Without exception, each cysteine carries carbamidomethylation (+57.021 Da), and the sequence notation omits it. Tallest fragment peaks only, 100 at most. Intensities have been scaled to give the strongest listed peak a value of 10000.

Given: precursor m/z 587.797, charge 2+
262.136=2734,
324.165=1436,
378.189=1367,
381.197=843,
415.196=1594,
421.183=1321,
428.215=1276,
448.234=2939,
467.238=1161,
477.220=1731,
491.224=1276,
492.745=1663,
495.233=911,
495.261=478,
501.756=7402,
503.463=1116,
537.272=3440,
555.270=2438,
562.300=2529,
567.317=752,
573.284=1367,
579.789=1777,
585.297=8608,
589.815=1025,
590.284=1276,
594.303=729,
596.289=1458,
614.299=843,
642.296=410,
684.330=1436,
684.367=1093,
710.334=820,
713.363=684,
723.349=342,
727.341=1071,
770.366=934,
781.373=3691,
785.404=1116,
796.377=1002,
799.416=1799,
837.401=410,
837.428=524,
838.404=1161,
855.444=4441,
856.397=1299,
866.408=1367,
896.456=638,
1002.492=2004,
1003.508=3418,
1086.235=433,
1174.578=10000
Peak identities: y2 = 262.136, y4 = 448.234, y5 = 585.297, y6 = 684.367, y8 = 855.444, y8(2+) = 428.215, y9 = 1002.492, y9(2+) = 501.756, y10(2+) = 537.272, b5 = 491.224, b6 = 590.284, b7 = 727.341, y7-NH3 = 781.373, y8-H2O = 837.428, y8-NH3 = 838.404, y9-H2O(2+) = 492.745, b7-NH3 = 710.334, b8-H2O = 796.377, p = 1174.578, int VHS = 324.165
Shortlist:
#1 TAFGNVHSVDK (prob. 99%)
Calculated mass: 1173.5778 Da; Matched intensity: 61%; Backbone bonds with an ion: 7 of 10; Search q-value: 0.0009; Species: Flavobacterium johnsoniae; Neutral mass: 1173.579 Da; Order taken from the database: G4-N5, S8-V9, D10-K11

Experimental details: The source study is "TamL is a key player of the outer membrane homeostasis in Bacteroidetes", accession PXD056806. The biological source of the sample is Flavobacterium johnsoniae. Experimental condition: medium: CYE medium. Protease used: trypsin. The data come from timsTOF Pro.